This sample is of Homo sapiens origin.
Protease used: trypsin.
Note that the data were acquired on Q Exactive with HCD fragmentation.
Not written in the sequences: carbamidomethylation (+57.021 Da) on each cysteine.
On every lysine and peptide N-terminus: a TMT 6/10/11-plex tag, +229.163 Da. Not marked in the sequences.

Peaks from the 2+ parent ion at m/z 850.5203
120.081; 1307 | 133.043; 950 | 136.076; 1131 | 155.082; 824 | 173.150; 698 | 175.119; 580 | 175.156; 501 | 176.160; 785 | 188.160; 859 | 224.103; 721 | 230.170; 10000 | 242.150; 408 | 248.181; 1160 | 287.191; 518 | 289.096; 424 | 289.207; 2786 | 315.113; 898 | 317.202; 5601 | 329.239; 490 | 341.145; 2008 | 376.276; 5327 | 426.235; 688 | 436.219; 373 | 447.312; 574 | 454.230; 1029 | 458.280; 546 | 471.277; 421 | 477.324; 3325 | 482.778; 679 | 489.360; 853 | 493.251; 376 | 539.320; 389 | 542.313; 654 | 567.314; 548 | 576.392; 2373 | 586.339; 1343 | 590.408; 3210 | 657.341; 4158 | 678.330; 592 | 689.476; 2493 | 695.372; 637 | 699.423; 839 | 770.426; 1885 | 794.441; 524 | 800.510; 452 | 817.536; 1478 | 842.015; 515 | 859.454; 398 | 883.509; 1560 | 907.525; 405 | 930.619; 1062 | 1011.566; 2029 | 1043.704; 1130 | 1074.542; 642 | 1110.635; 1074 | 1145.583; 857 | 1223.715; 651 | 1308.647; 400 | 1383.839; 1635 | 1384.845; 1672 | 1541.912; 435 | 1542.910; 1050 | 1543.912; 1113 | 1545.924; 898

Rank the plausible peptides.
SPGADLLQVLTK
Match probability: 99%

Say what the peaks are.
230.170 intact tag | 317.202 b1+ | 376.276 y1+ | 657.341 b5+ | 477.324 y2+ | 590.408 y3+ | 289.207 a1+ | 689.476 y4+ | 1011.566 b8+ | 341.145 int(PGAD) | 770.426 b6+ | 1384.845 y11+ isotope | 1383.839 y11+ | 883.509 b7+ | 817.536 y5+ | 1043.704 y7+ | 1110.635 b9+ | 930.619 y6+ | 454.230 int(PGADL) | 155.082 int(PG) | 542.313 b4+ | 1223.715 b10+ | 567.314 int(PGADLL) | 842.015 prec-NH3++ | 800.510 y5-NH3+ | 471.277 b3+ | 242.150 int(LQ)

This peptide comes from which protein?
Triokinase/FMN cyclase (TKFC, Q3LXA3), residues 511 to 522.

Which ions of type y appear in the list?
y1, y2, y3, y4, y5, y6, y7 and y11.

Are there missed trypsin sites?
No, none.